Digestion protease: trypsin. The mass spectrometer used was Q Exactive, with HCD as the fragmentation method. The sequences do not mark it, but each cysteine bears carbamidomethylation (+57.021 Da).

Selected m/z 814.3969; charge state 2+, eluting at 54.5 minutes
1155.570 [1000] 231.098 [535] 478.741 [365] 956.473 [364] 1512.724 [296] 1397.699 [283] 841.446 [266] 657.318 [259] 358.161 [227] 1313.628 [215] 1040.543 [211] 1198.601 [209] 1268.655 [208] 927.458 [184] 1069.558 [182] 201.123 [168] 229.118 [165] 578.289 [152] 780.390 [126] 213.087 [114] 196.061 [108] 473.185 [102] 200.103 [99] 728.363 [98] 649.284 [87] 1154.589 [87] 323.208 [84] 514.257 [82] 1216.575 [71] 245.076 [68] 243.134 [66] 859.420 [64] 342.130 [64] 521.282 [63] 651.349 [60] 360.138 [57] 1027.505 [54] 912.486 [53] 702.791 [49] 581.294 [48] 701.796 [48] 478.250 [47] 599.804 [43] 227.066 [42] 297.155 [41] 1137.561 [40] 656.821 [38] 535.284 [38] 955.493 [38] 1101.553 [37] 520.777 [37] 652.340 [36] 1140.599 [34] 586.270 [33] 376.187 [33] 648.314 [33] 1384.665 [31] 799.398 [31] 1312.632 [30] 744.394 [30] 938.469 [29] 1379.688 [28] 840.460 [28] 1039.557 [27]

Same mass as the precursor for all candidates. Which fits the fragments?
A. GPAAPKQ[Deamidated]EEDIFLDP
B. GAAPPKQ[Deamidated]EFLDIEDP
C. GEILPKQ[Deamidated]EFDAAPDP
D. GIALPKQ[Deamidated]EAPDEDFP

Choose B, GAAPPKQ[Deamidated]EFLDIEDP.

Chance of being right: 98%
Interpreted peaks: b3 200.103; int. LD-28 201.123; y2-18 213.087; int. ED-18 227.066; int. LD 229.118; y2 231.098; int. IE 243.134; int. ED 245.076; b4 297.155; int. PPK 323.208; y3-18 342.130; int. DIE 358.161; y3 360.138; int. FLD 376.187; int. DIED 473.185; b10^2+ 520.777; b11^2+ 578.289; int. PPKQ[Deamidated]E 581.294; b7 651.349; y11-18^2+ 657.318; int. PPKQ[Deamidated]EF 728.363; int. PKQ[Deamidated]EFL 744.394; b8 780.390; b9 927.458; b10 1040.543; b11-18 1137.561; b11 1155.570; y10-18 1216.575; b12 1268.655; y11-18 1313.628; b13-18 1379.688; b13 1397.699; b14 1512.724